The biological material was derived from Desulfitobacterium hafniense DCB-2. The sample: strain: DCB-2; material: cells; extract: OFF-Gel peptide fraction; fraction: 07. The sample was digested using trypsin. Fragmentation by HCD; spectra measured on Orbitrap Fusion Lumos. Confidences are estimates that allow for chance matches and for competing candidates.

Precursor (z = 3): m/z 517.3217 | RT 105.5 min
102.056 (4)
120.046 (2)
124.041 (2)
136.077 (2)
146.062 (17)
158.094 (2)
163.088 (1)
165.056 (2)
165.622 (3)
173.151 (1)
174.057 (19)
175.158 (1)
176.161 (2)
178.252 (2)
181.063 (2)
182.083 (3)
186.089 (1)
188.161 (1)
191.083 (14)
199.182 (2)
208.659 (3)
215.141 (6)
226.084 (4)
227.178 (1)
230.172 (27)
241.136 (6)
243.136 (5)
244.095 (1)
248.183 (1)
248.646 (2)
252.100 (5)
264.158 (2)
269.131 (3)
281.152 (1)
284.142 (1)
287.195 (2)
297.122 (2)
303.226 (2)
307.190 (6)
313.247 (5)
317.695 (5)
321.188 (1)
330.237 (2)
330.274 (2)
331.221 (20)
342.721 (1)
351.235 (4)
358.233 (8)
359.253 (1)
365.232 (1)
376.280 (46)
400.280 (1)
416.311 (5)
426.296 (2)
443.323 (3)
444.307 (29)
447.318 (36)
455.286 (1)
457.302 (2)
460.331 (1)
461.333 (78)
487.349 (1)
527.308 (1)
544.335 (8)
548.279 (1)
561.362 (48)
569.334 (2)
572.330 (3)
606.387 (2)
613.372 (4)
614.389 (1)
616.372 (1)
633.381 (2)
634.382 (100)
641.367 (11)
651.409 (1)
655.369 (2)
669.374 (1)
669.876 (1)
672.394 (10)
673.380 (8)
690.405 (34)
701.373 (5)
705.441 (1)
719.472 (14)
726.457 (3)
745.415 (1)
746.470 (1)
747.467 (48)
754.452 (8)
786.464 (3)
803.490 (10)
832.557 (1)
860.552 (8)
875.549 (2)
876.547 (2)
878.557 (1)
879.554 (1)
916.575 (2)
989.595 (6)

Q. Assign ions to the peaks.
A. 102.056 -> Imm-E; 158.094 -> internal-NA-CO; 186.089 -> internal-NA; 199.182 -> internal-IL-CO; 215.141 -> internal-LE-CO; 226.084 -> internal-EN-H2O; 227.178 -> internal-IL; 230.172 -> cleaved tag; 243.136 -> internal-LE; 244.095 -> internal-EN; 303.226 -> a1+; 331.221 -> b1+; 359.253 -> y1-NH3+; 376.280 -> y1+; 416.311 -> a2+; 426.296 -> b2-H2O+; 444.307 -> b2+; 447.318 -> y2+; 544.335 -> y3-NH3+; 561.362 -> y3+; 606.387 -> a3+; 616.372 -> b3-H2O+; 634.382 -> b3+; 672.394 -> y4-H2O+; 673.380 -> y4-NH3+; 690.405 -> y4+; 719.472 -> a4+; 747.467 -> b4+; 786.464 -> y5-NH3+; 803.490 -> y5+; 832.557 -> a5+; 860.552 -> b5+; 916.575 -> y6+; 989.595 -> b6+

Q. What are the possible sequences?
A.
1) (tmt)-TLW(kyn)ILENAK(tmt), probability 0.90

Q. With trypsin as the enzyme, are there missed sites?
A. The peptide contains none.

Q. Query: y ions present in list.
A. y1, y2, y3, y4, y5 and y6.